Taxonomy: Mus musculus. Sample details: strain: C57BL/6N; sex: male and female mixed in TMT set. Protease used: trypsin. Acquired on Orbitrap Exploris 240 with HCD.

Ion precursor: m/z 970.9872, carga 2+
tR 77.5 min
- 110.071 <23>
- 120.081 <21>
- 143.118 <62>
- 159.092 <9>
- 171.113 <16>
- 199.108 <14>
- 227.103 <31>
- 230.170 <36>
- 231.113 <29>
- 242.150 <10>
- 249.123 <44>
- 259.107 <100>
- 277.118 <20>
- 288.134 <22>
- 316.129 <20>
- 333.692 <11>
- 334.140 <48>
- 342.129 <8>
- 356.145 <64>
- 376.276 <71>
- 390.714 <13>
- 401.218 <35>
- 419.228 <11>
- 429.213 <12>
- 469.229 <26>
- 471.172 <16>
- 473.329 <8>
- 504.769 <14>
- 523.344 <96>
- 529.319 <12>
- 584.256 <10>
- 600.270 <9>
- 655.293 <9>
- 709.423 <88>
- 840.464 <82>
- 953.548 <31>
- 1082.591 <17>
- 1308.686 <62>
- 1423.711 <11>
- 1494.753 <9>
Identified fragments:
imm F 120.081
internal-GI-CO 143.118
imm W 159.092
internal-GI 171.113
internal-PE-CO 199.108
internal-PE 227.103
whole tag 230.170
internal-GIA 242.150
a2 249.123
b2-H2O 259.107
b2 277.118
b3-H2O 316.129
b3 334.140
internal-DPE 342.129
internal-PEE 356.145
y1 376.276
b4-H2O 429.213
internal-PEEI 469.229
internal-DPEE 471.172
y2 523.344
internal-PEEIM 600.270
y3 709.423
y4 840.464
y5 953.548
y6 1082.591
y8 1308.686
y9 1423.711
y10 1494.753
Top hit: EFGIADPEEIMWFK[TMT6plex] [0.99]
PTMs: a TMT 6/10/11-plex tag on K14; Elemental formula: C89[13C]4H134N17[15N]O25S; Monoisotopic mass: 1939.9593 Da; Precursor mass error: +0.3 ppm; Bond coverage: 11 of 13; Precursor neutral mass: 1939.960 Da